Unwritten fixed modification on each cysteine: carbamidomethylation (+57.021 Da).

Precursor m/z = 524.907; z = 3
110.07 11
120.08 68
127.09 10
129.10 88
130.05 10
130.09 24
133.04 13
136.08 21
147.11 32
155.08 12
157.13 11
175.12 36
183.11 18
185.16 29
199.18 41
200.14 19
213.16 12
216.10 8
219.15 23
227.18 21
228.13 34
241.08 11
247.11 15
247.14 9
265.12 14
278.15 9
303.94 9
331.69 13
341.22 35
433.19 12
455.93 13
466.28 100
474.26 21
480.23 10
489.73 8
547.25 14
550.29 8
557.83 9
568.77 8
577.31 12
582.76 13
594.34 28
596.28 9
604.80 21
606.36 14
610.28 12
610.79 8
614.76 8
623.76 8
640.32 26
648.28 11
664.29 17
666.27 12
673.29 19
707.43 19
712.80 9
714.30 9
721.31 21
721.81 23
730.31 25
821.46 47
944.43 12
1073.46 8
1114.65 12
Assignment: LNVKNEELDAMMK + a calcium ion in place of two protons (+37.947 Da) (site open)
Confidence: fairly high
Competing matches: none
Neutral mass: 1571.699 Da
Peaks accounted for: 129.10 y1-H2O, 228.13 b2, 147.11 y1, 730.31 y12^2, 130.09 y1-NH3, 721.81 y12-NH3^2, 219.15 b4-H2O^2, 721.31 y12-H2O^2, 673.29 y11^2, 200.14 a2, 664.29 y11-H2O^2, 547.25 b9^2, 582.76 b10^2, 433.19 b7^2, 648.28 b11^2, 480.23 y4, 278.15 y2, 623.76 y10^2, 489.73 b8^2, 614.76 y10-H2O^2

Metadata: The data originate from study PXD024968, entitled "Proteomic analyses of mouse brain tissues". Biological source: Mus musculus. Enzyme used for proteolysis: trypsin. The instrument was Q Exactive HF, and the fragmentation method was HCD.